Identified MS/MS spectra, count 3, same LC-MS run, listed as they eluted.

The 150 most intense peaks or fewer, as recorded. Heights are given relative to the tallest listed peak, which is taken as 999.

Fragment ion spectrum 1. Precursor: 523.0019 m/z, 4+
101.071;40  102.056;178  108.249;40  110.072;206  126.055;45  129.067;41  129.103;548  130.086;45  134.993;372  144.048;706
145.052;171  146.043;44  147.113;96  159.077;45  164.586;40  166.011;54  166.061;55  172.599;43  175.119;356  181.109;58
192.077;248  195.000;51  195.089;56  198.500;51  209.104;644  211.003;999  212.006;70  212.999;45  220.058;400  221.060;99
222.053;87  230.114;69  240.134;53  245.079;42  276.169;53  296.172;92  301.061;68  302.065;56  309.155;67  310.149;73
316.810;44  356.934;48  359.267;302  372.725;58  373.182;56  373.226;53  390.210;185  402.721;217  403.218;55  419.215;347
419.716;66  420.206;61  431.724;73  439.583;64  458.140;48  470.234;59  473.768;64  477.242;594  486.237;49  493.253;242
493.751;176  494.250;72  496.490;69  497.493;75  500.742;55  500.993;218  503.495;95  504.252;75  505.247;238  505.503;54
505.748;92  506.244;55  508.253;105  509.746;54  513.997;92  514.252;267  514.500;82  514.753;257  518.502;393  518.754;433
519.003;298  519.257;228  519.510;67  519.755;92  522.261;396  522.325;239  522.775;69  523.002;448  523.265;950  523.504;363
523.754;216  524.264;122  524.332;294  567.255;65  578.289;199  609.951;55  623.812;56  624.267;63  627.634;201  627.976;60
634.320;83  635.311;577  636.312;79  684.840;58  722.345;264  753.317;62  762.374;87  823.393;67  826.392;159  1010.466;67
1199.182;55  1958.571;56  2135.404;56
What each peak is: 175.119 y1 +R, 276.169 y2 +T, 390.210 y3 +N, 477.242 y4 +S, 578.289 y5 +T, 635.311 y6 +G, 722.345 y7 +S, 823.393 y8 +T, 403.218 y11(3+) +KKQ, 508.253 y14(3+) +GEE, 826.392 y15(2+) +E, 627.634 y17(3+) +TQ, 505.247 y18(4+) +H, 209.104 b2 +AH, 310.149 b3 +T, 567.255 b5 +QE, 624.267 b6 +G, 753.317 b7 +E, 1010.466 b9 +EK, 373.182 y3-NH3, 309.155 y6-H2O(2+), 181.109 a2, 518.502 precursor-H2O(4+), 518.754 precursor-NH3(4+), 523.002 precursor(4+), 101.071 immonium Q, 102.056 immonium E, 110.072 immonium H, 505.503 y18(4+)+i, 519.003 precursor-NH3(4+)+i, 519.257 precursor-NH3(4+)+2i, 519.510 precursor-NH3(4+)+3i, 636.312 y6+i
Candidate sequences: {"AHTQEGEEKKQTSGTSNTR": 0.99}
Explained intensity: 36%

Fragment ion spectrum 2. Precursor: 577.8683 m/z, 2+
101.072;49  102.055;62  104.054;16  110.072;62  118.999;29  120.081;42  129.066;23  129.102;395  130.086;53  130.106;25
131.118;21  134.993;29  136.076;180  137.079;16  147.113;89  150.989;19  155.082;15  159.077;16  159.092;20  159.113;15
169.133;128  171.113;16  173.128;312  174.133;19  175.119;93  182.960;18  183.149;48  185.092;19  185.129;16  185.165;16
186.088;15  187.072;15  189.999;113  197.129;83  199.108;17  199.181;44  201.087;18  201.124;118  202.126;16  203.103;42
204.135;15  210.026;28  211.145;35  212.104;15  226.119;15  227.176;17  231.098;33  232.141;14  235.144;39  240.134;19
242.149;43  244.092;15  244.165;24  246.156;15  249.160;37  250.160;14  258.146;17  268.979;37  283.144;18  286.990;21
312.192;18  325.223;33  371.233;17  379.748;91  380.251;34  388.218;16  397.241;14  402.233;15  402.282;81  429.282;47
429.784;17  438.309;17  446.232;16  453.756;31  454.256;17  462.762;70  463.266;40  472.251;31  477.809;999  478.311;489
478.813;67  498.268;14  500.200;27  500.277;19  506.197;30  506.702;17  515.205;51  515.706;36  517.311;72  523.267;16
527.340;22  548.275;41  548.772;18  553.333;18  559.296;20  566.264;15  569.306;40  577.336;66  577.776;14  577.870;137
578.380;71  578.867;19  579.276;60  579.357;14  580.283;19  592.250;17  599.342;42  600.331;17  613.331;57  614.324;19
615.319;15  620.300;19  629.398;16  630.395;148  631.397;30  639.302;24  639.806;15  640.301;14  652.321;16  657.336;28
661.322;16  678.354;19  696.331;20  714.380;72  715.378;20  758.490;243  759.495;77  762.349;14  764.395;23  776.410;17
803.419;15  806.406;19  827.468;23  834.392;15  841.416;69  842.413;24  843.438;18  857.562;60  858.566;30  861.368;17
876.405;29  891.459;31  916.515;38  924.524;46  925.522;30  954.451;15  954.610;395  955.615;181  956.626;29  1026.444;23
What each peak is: 175.119 y1 +R, 402.282 y3 +KV, 517.311 y4 +D, 630.395 y5 +I, 758.490 y6 +K, 379.748 y6(2+), 857.562 y7 +V, 429.282 y7(2+), 954.610 y8 +P, 477.809 y8(2+), 527.340 y9(2+) +V, 201.124 b2 +TV, 397.241 b4 +PV, 371.233 y6-NH3(2+), 173.128 a2, 577.870 precursor(2+), 169.133 VP-CO internal, 197.129 VP internal, 325.223 PVK internal, 438.309 PVKI internal, 553.333 PVKID internal, 174.133 a2+i, 202.126 b2+i, 380.251 y6(2+)+i, 429.784 y7(2+)+i, 478.311 y8(2+)+i, 478.813 y8(2+)+2i, 631.397 y5+i, 759.495 y6+i, 858.566 y7+i, 955.615 y8+i, 956.626 y8+2i
Candidate sequences: {"TVPVKIDKVR": 0.99}
Explained intensity: 52%

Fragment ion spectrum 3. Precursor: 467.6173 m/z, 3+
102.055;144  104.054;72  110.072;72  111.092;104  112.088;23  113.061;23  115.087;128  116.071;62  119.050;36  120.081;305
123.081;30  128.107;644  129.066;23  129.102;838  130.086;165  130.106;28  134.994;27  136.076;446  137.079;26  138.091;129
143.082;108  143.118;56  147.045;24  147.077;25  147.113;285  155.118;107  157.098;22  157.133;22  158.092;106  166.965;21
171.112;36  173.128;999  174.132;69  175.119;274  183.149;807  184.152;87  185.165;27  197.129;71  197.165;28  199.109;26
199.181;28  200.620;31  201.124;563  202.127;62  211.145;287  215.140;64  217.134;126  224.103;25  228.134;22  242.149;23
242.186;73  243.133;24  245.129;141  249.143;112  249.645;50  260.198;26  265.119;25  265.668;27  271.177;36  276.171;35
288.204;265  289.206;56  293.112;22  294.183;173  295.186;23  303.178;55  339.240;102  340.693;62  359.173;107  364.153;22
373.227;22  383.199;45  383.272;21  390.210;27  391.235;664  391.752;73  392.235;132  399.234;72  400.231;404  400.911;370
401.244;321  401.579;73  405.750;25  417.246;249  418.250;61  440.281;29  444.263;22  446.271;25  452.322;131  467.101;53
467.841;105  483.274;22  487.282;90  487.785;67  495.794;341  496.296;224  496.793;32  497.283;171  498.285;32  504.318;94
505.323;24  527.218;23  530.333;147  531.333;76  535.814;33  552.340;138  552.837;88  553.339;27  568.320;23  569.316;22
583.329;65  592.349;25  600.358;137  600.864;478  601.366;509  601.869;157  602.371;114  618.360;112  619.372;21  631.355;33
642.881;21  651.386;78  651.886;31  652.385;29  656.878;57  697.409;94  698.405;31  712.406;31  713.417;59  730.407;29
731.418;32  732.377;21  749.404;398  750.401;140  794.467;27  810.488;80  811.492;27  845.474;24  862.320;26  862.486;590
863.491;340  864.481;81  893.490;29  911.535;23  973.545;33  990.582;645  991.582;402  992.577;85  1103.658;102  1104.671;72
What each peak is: 147.113 y1 +K, 294.183 y2 +F, 391.235 y3 +P, 504.318 y4 +L, 618.360 y5 +N, 749.404 y6 +M, 862.486 y7 +I, 990.582 y8 +K, 495.794 y8(2+), 1103.658 y9 +I, 552.340 y9(2+), 600.864 y10(2+) +P, 400.911 y10(3+), 651.386 y11(2+) +T, 201.124 b2 +VT, 129.102 y1-H2O, 130.086 y1-NH3, 276.171 y2-H2O, 373.227 y3-H2O, 732.377 y6-NH3, 487.282 y8-NH3(2+), 592.349 y10-NH3(2+), 173.128 a2, 171.112 TP-CO internal, 183.149 PI-CO internal, 199.109 TP internal, 211.145 PI internal, 217.134 PF-CO internal, 228.134 NL internal, 242.186 IK internal, 245.129 PF internal, 339.240 PIK internal, 359.173 IMN internal, 452.322 PIKI internal, 697.409 PIKIMN internal, 104.054 immonium M, 120.081 immonium F, 130.106 y1-H2O+i, 174.132 a2+i, 184.152 PI-CO internal+i, 202.127 b2+i, 295.186 y2+i, 392.235 y3+i, 401.244 y10(3+)+i, 401.579 y10(3+)+2i, 487.785 y8-NH3(2+)+i, 496.296 y8(2+)+i, 505.323 y4+i, 552.837 y9(2+)+i, 553.339 y9(2+)+2i, 601.366 y10(2+)+i, 601.869 y10(2+)+2i, 602.371 y10(2+)+3i, 651.886 y11(2+)+i, 652.385 y11(2+)+2i, 750.401 y6+i, 863.491 y7+i, 991.582 y8+i, 1104.671 y9+i
Candidate sequences: {"VTPIKIMNLPFK": 0.99}
Explained intensity: 66%

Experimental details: The sample analysed here came from Homo sapiens. Sample conditions: strain: HCC1937; material: cells; extract: HLA class I bound peptides (immunoprecipitation); method: Q Exactive. The data were collected using HCD fragmentation.